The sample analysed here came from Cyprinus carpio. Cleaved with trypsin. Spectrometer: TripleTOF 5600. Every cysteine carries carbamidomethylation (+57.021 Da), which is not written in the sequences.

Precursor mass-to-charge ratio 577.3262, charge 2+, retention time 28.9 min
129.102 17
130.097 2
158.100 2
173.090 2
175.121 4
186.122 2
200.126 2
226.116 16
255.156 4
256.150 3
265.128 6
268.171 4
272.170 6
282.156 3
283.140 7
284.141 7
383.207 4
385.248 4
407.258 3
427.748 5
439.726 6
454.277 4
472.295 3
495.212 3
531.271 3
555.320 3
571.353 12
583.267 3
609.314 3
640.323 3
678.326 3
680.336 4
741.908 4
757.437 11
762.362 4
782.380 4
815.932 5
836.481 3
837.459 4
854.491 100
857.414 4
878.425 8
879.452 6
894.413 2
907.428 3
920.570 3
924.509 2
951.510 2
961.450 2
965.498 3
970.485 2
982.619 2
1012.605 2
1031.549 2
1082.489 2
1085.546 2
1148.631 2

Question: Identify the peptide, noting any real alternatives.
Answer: GNKPWVSLPR 99%

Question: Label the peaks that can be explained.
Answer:
175.121	y1
272.170	y2
385.248	y3
472.295	y4
571.353	y5
757.437	y6
854.491	y7
427.748	y7(2+)
454.277	y4-H2O
836.481	y7-H2O
837.459	y7-NH3
282.156	b3-H2O
283.140	b3-NH3
284.141	internal PW
383.207	internal PWV

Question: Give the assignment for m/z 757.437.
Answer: The ion at m/z 757.437 is y6, corresponding to the last 6 residues (WVSLPR), charge 1+.